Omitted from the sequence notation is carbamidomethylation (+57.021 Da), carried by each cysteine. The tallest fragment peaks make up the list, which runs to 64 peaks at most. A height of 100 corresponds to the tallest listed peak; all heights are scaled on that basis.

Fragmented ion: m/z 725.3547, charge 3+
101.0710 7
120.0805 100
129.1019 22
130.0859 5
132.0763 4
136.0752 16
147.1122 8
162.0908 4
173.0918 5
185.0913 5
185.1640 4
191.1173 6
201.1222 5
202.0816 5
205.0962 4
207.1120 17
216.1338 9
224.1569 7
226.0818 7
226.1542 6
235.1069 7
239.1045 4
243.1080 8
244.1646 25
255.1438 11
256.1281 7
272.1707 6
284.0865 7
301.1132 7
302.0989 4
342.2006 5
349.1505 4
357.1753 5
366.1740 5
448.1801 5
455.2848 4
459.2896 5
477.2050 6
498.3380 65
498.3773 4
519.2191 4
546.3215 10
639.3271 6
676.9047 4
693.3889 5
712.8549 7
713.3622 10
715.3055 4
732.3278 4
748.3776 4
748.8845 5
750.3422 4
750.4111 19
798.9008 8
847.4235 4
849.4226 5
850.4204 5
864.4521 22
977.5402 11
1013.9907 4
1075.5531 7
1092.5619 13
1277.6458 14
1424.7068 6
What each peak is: 147.1122 (y1 +K), 244.1646 (y2 +P), 459.2896 (y4 +SK), 546.3215 (y5 +S), 693.3889 (y6 +F), 750.4111 (y7 +G), 864.4521 (y8 +N), 977.5402 (y9 +L), 1092.5619 (y10 +D), 1277.6458 (y12 +GQ), 639.3271 (y12++), 1424.7068 (y13 +F), 712.8549 (y13++), 748.3776 (y14++ +A), 798.9008 (y15++ +T), 849.4226 (y16++ +T), 1013.9907 (y19++ +SNQ), 235.1069 (b2 +FS), 349.1505 (b3 +N), 477.2050 (b4 +Q), 750.3422 (b7 +TTA), 129.1019 (y1-H2O), 130.0859 (y1-NH3), 226.1542 (y2-H2O), 847.4235 (y8-NH3), 732.3278 (b7-H2O), 207.1120 (a2), 173.0918 (int(TA)), 202.0816 (int(SN)), 205.0962 (int(FG)), 216.1338 (int(SK)), 243.1080 (int(NQ)), 301.1132 (int(GQD)), 357.1753 (int(QDL)), 448.1801 (int(FGQD)), 101.0710 (Imm-Q), 120.0805 (Imm-F), 713.3622 (y13++ M+1), 748.8845 (y14++ M+1)
Candidate: FSNQTTAFGQDLNGFSSKPK
Confidence: firm
Mods: none
Formula: C96H144N26O32
Calculated monoisotopic mass: 2173.0440 Da
Matched intensity: 67%
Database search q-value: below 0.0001
Stretches of unproven order: G9-Q10, S17-K18

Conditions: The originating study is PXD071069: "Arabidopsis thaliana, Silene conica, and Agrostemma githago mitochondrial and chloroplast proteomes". Recorded for this sample: organism: Arabidopsis thaliana; strain: Col-0; material: purified chloroplasts from rosette leaves; time: about 9 weeks after sowing; medium: potting mix, short day (10 h light); extract: PreOmics iST lysis, S-trap tryptic digest. Protein digestion was performed with trypsin. Which instrument and fragmentation? Q Exactive HF and HCD.